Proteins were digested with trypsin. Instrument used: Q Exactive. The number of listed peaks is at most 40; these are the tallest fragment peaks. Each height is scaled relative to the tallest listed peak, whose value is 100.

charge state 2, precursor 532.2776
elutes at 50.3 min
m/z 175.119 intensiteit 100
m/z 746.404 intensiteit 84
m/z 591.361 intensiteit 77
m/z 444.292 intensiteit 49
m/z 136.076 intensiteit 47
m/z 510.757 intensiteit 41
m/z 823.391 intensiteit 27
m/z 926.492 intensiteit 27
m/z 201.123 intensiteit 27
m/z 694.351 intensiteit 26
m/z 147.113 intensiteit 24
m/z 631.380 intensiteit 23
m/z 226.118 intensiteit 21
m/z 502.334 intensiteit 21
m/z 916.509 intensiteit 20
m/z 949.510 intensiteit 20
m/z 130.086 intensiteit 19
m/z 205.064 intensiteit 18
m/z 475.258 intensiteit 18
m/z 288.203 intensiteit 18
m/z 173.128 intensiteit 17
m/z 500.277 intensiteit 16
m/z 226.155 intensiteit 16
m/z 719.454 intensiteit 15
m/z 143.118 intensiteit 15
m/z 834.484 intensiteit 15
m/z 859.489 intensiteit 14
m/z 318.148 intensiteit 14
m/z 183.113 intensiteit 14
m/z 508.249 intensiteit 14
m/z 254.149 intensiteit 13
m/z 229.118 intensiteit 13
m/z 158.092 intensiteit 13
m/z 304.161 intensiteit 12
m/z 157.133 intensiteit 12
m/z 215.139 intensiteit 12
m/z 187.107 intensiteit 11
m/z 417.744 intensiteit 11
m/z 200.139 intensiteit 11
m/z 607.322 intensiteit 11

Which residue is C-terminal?
The residue is arginine (R).

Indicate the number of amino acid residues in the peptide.
9 amino acid residues.

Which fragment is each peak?
158.092: y1-NH3
175.119: y1
205.064: b2
254.149: b3-CH4SO
288.203: y2
318.148: b3
500.277: precursor-CH4SO++
502.334: y4
631.380: y5
746.404: y6
859.489: y7
916.509: y8

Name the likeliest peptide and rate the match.
M(ox)GLDETILR
Est. probability: 0.99

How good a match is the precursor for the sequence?
The deviation from the calculated m/z of 532.2762 is +2.5 ppm.

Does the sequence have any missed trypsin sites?
Missed sites: 0.

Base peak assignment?
You are looking at y1 at m/z 175.119, which corresponds to the last residue (R), charge 1+.